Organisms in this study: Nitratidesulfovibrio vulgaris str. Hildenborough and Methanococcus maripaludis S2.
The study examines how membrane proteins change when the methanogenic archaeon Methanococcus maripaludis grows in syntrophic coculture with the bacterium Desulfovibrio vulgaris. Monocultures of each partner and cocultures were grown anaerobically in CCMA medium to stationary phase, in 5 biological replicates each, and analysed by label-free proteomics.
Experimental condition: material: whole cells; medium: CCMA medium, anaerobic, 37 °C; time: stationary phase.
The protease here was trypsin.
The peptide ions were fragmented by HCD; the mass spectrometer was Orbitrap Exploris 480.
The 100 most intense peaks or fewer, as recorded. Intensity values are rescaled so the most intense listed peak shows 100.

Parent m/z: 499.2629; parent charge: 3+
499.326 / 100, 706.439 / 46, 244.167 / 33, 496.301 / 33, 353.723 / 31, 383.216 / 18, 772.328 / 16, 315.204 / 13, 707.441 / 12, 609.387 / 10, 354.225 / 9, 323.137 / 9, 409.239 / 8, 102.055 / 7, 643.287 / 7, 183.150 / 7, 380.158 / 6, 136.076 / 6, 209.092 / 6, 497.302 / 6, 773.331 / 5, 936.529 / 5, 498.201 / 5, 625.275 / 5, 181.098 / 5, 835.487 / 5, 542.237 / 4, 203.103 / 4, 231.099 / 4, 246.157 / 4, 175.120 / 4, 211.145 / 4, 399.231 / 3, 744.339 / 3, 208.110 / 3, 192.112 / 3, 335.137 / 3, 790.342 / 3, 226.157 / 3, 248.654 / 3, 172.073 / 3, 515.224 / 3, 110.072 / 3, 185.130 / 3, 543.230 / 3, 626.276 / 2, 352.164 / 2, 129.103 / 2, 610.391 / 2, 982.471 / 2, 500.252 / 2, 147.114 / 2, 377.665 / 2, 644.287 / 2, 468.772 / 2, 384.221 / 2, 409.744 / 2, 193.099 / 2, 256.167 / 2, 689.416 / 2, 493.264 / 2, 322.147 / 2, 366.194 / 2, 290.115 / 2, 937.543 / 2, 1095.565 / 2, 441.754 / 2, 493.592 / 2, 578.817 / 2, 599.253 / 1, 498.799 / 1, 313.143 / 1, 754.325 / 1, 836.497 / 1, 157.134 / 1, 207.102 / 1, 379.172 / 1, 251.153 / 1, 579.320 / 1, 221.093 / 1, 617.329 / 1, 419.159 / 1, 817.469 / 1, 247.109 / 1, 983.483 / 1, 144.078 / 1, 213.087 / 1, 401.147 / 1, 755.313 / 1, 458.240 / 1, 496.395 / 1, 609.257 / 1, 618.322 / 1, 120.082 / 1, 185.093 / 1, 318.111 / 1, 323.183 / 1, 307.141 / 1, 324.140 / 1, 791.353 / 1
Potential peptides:
1) QPNGYTEPILHAR (0.99)
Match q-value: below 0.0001
Measured neutral mass: 1494.767 Da
Labelled peaks: imm(E) = 102.055; imm(H) = 110.072; imm(Y) = 136.076; int NG-CO = 144.078; int NG = 172.073; y_1 = 175.120; int PI-CO = 183.150; y_3(2+) = 192.112; int GY-CO = 193.099; int TE-CO = 203.103; b_2-H2O = 208.110; b_2-NH3 = 209.092; int PI = 211.145; int TE-H2O = 213.087; int GY = 221.093; int TE = 231.099; y_2 = 246.157; y_4(2+) = 248.654; int LH = 251.153; b_3-H2O = 322.147; b_3-NH3 = 323.137; b_3-NH3 13C = 324.140; int NGY = 335.137; y_6(2+) = 353.723; y_6(2+) 13C = 354.225; y_3-NH3 = 366.194; b_4-H2O = 379.172; b_4-NH3 = 380.158; y_3 = 383.216; y_3 13C = 384.221; y_7-H2O(2+) = 409.239; y_7-H2O(2+) 13C = 409.744; y_8(2+) = 468.772; precursor-H2O(3+) = 493.264; y_4 = 496.301; y_4 13C = 497.302; b_5-H2O = 542.237; b_5-NH3 = 543.230; y_10(2+) = 578.817; y_10(2+) 13C = 579.320; y_5 = 609.387; y_5 13C = 610.391; b_6-H2O = 643.287; b_6-H2O 13C = 644.287; y_6-NH3 = 689.416; y_6 = 706.439; y_6 13C = 707.441; b_7-H2O = 772.328; b_7-H2O 13C = 773.331; b_7 = 790.342; b_7 13C = 791.353; y_7-H2O = 817.469; y_7 = 835.487; y_7 13C = 836.497; y_8 = 936.529; b_9-H2O = 982.471; b_10-H2O = 1095.565